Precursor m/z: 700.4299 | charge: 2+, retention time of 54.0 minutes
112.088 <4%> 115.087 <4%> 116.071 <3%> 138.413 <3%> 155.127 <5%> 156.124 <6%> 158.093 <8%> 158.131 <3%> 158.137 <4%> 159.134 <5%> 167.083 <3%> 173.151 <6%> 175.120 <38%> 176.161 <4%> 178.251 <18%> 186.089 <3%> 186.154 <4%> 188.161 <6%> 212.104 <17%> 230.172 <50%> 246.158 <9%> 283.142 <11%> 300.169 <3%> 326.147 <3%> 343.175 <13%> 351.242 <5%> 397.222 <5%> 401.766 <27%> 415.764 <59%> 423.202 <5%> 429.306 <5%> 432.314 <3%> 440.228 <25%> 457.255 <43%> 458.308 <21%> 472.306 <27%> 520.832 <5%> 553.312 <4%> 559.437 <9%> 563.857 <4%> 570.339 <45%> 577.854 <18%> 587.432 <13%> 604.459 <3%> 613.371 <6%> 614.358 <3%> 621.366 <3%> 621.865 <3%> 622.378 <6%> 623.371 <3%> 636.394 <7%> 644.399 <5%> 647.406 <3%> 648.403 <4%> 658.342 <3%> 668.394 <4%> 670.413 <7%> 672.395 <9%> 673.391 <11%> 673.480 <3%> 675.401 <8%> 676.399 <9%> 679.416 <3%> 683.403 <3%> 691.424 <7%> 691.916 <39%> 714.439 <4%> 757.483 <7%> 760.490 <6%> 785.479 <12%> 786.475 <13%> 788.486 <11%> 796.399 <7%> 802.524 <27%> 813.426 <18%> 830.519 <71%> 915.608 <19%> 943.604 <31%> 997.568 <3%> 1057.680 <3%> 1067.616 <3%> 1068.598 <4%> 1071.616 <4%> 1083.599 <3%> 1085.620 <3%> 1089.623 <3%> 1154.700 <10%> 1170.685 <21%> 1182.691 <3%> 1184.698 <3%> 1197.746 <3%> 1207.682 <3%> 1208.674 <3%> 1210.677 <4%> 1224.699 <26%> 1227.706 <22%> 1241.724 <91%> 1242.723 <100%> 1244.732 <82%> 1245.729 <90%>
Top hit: [TMT6plex]-K[TMT6plex]NEIPNAR (confidence 0.99)
Modified residues: a TMT 6/10/11-plex tag on the N-terminus and a TMT 6/10/11-plex tag on K1
Formula: C55[13C]8H108N16[15N]2O17
Theoretical neutral mass: 1398.8349 Da
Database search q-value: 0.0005
Neutral mass: 1398.845 Da
Order taken from the database: N2-E3
Assigned peaks:
830.519,b3
230.172,intact tag
570.339,y5
457.255,y4
691.916,precursor-17^2+
175.120,y1
943.604,b4
802.524,a3
472.306,b4^2+
440.228,y4-17
915.608,a4
813.426,y7
577.854,b6^2+
343.175,y3-17
587.432,b1
283.142,int PNA
1154.700,b6
246.158,y2
559.437,a1
158.093,y1-17
691.424,precursor-18^2+
796.399,y7-17
613.371,b7^2+
520.832,b5^2+
553.312,y5-17
112.088,immonium R-17
673.480,a2

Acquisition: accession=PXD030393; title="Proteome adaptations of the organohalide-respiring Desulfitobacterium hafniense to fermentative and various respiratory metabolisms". Sampled organism(s): Desulfitobacterium hafniense DCB-2. Conditions of this sample: strain: DCB-2; material: cells; extract: OFF-Gel peptide fraction; fraction: 12. Protein digestion was performed with trypsin. MS instrument: Orbitrap Fusion Lumos | fragmentation: HCD.